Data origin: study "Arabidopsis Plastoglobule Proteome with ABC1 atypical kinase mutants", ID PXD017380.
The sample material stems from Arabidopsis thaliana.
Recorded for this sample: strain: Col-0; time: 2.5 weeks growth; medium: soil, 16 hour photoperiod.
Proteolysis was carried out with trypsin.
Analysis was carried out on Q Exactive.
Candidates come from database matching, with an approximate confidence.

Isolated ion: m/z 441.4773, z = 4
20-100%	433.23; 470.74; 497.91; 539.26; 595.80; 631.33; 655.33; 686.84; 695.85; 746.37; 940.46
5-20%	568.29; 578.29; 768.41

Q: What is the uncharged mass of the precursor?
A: Evaluating 4 × (m/z − 1.00728) gives 1761.880 Da.

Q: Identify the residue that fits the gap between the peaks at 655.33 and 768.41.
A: The spacing of 113.08 matches leucine or isoleucine (L/I), whose residue mass is 113.08.

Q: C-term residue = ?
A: R = arginine.

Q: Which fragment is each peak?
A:
940.46: y8
539.26: y9²⁺
631.33: y11²⁺
695.85: y12²⁺
686.84: y12-H2O²⁺
746.37: y13²⁺
655.33: y5
497.91: y13³⁺
595.80: y10²⁺
470.74: y8²⁺
768.41: y6
568.29: y4

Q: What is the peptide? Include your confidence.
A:
1. SIATEALHGDISQHQR, probability 0.99

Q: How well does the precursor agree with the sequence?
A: Taking 441.4762 as the calculated m/z, the error equals +2.4 ppm.